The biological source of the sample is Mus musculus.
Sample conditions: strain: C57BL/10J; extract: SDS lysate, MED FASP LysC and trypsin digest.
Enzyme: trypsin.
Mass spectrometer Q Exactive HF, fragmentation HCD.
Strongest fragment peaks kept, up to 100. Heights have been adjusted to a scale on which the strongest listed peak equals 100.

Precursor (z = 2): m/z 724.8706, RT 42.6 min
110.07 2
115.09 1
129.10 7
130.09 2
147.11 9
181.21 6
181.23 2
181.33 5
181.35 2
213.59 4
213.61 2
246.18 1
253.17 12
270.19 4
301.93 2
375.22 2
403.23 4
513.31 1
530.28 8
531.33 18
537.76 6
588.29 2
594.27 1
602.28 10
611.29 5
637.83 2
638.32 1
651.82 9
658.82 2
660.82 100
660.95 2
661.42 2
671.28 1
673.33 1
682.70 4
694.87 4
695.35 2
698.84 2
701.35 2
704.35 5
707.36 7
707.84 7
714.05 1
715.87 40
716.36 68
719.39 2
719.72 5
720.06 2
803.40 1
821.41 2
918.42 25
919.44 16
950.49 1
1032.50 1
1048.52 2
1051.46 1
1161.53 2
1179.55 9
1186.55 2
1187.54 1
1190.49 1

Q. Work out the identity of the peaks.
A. y1-H2O (129.10), y1-NH3 (130.09), y1 (147.11), y2 (246.18), b2-NH3 (253.17), b2 (270.19), y3 (375.22), y4-H2O (513.31), b4 (530.28), y4 (531.33), b8++ (537.76), b9++ (602.28), b10++ (651.82), parent-H2O++ (715.87), parent-NH3++ (716.36), b6 (803.40), b7 (918.42), y8 (1048.52), y9-H2O (1161.53), y9 (1179.55), b9-NH3 (1186.55)

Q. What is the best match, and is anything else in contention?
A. LRMESWDREVK 99%

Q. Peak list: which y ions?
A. y1, y2, y3, y4, y8 and y9.

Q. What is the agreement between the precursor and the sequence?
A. By calculation the m/z is 724.8694, which means an error of +1.7 ppm.

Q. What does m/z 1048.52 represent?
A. mz=1048.52; ion=y8; description=the last 8 residues (ESWDREVK), charge 1+

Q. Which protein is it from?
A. NADH dehydrogenase [ubiquinone] 1 beta subcomplex subunit 9 (Ndufb9, Q9CQJ8), residues 128 to 138.